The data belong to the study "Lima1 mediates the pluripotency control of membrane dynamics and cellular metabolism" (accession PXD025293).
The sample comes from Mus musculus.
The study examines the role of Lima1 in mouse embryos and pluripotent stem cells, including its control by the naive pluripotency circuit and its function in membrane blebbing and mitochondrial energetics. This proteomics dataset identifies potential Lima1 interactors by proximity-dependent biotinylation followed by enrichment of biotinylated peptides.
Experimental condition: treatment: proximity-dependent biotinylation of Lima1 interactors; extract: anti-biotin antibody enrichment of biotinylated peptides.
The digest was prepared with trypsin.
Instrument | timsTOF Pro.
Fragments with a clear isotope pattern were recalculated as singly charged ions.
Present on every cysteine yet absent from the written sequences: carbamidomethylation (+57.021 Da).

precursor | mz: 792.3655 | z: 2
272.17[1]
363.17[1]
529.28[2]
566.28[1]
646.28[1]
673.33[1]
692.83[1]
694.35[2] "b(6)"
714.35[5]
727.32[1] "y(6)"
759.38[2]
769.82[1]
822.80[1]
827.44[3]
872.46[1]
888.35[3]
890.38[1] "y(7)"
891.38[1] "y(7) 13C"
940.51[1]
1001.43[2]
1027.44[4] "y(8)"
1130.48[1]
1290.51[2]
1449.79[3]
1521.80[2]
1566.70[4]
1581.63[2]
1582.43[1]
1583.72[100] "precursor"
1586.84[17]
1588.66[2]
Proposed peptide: NSIELHYCTGAYR
How sure: very likely
Modifications: only the fixed ones
Elemental formula: C68H102N20O22S
Theoretical neutral mass: 1582.7198 Da
Precursor mass error: -2.1 ppm
Explained intensity: 64%
Bonds covered: 3 of 12
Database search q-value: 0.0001
Protein: Integrator complex subunit 13 (IntS13, Q8QZV7)
Protein's organism: Mus musculus
Precursor neutral mass: 1582.716 Da
Specificity: one end was not made by the enzyme